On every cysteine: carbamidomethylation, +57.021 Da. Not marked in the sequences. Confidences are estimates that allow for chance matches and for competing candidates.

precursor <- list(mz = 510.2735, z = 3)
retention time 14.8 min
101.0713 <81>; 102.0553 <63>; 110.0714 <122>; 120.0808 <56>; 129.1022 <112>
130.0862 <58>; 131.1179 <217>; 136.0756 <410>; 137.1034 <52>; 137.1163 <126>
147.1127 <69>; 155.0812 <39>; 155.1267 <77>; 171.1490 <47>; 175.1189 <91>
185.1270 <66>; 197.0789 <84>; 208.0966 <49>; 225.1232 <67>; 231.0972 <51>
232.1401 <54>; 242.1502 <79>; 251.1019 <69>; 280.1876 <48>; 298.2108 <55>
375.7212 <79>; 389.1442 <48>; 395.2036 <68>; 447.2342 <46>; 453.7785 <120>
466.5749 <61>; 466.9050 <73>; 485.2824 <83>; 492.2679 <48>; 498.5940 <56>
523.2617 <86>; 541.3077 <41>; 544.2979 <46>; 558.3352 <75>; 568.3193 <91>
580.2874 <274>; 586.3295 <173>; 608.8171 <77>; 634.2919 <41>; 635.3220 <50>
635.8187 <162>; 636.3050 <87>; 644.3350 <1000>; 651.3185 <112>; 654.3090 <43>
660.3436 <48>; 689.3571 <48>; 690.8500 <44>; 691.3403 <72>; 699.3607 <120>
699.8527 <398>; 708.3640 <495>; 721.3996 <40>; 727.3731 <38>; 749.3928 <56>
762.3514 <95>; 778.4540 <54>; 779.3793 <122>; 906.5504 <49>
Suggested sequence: LQAERELQEREK (0.99)
Elemental formula: C63H109N21O23 | Theoretical neutral mass: 1527.8005 Da | Matched intensity: 42% | Bond coverage: 7 of 11 | Protein's organism: Homo sapiens | Order not fixed by the main ion series: R5-E6, Q8-E11
Peak labels: 101.0713 immonium Q, 102.0553 immonium E, 129.1022 y1-18, 130.0862 y1-17, 147.1127 y1, 225.1232 b2-17, 242.1502 b2, 544.2979 y8^2, 608.8171 y9^2, 635.8187 y10-17^2, 644.3350 y10^2, 689.3571 y5, 699.3607 y11-18^2, 699.8527 y11-17^2, 708.3640 y11^2, 727.3731 b6

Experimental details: In terms of species, the sample is from Homo sapiens. Recorded for this sample: strain: HEK293; material: cells; extract: total proteome; method: SILAC labelling; fraction: 07. Proteolysis was carried out with trypsin. For these spectra the fragmentation method was HCD.